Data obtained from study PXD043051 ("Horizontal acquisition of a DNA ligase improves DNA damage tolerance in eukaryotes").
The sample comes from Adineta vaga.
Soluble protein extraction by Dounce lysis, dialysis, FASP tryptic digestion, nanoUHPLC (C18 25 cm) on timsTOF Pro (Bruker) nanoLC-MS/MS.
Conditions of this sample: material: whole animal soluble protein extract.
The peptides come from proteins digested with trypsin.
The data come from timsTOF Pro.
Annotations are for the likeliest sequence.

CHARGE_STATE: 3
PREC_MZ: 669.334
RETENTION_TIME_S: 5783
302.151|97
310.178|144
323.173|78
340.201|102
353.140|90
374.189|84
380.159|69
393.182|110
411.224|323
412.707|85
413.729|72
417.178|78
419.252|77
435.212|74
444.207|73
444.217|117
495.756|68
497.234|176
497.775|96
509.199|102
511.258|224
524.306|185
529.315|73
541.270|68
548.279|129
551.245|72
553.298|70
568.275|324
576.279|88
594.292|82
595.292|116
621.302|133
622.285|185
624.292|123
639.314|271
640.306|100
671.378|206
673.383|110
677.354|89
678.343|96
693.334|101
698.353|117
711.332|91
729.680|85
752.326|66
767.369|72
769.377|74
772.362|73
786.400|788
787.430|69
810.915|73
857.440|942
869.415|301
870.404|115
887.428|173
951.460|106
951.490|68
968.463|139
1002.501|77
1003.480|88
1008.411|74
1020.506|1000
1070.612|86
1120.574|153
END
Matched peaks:
y2 310.178
y3 411.224
b5 497.234
FTVY internal 511.258
y4 524.306
b6-NH3 551.245
b6 568.275
b7-H2O 621.302
b7-NH3 622.285
b7 639.314
y5 671.378
y6-NH3 769.377
y6 786.400
y7 857.440
b9-H2O 869.415
b9-NH3 870.404
b9 887.428
y8-H2O 1002.501
y8-NH3 1003.480
y8 1020.506
First choice: NGPVEAAFTVYADFLTYK (prob. 99%)
Formula: C95H136N20O28
Share of listed intensity explained: 59%
Backbone bonds with an ion: 11 of 17
Observed mass: 2004.980 Da
Order not shown by the fragments: N1-E5, F8-T9, Y17-K18